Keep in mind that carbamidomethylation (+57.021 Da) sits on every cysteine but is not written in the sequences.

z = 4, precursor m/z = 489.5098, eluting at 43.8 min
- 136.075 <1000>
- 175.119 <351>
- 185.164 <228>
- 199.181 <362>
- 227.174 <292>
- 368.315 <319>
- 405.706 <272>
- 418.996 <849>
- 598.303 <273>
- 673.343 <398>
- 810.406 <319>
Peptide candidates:
- LLYQLEANTVHFVHDR [fairly confident, 90%]
Elemental formula: C89H135N25O25 | Calculated mass: 1954.0061 Da | Explained intensity: 70% | Cleavages seen: 5 of 15 | Protein match: TonB-dependent receptor (CCNA_01585, A0A0H3C7T0) | Measured neutral mass: 1954.010 Da
Annotated peaks: 136.075 imm(Y) | 673.343 y5 | 199.181 a2 | 175.119 y1 | 810.406 y6 | 227.174 b2 | 598.303 y10++ | 405.706 y6++

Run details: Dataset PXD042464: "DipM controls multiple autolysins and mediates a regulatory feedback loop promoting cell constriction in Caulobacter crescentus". Organism of origin: Caulobacter vibrioides. Sample details: strain: NA1000 derivative; material: cells; extract: anti-FLAG co-immunoprecipitation after formaldehyde crosslinking. Proteins were proteolysed with trypsin. Precursors were fragmented using HCD; instrument: Q Exactive Plus.